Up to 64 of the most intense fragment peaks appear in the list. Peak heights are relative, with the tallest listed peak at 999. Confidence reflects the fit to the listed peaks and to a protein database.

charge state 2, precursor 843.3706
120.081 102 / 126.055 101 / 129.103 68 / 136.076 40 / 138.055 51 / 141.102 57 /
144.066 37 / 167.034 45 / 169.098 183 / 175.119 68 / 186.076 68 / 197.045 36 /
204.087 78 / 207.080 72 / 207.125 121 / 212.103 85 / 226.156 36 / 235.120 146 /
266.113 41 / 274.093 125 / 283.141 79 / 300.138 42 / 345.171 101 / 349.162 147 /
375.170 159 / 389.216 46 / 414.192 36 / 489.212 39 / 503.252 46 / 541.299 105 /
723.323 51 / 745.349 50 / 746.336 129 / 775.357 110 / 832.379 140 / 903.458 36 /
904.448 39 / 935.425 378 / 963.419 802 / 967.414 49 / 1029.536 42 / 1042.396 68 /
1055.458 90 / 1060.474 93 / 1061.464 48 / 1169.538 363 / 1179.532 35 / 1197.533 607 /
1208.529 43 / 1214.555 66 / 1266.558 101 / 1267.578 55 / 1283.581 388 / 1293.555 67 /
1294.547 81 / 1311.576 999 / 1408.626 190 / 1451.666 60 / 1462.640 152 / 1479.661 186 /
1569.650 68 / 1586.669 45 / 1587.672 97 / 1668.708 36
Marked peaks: y2 +MG = 207.080, y4 +PA = 375.170, y5 +N = 489.212, y7 +PH = 723.323, b3 +GMR = 345.171, b7 = 775.357, b8 +G = 832.379, b9 +M = 963.419, b10 +P = 1060.474, b11 +H = 1197.533, b12 +N = 1311.576, b13 +P = 1408.626, b14 +A = 1479.661, b12-H2O = 1293.555, b12-NH3 = 1294.547, b14-NH3 = 1462.640, a9 = 935.425, a11 = 1169.538, a12 = 1283.581, a14 = 1451.666, internal PA-CO = 141.102, internal PA = 169.098, internal PH-CO = 207.125, internal NP = 212.103, internal PH = 235.120, internal NPA = 283.141, internal PAM = 300.138, internal PHN = 349.162, immonium F = 120.081
Peptide candidates:
1. GMRPGFEGMPHNPAMG (99%)
Chemical formula: C71H108N22O20S3
Precursor error: -0.3 ppm
Protein: Ameloblastin (AMBN, Q9NP70)
Taxon: Homo sapiens
Residues whose order the peaks leave open: G1-R3, P4-E7, M15-G16

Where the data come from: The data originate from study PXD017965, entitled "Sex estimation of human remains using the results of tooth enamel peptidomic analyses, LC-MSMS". Sample origin: Homo sapiens. Conditions of this sample: material: tooth enamel (archaeological remains). Enzyme field: none; sample not digested. Mass spectrometer: Q Exactive.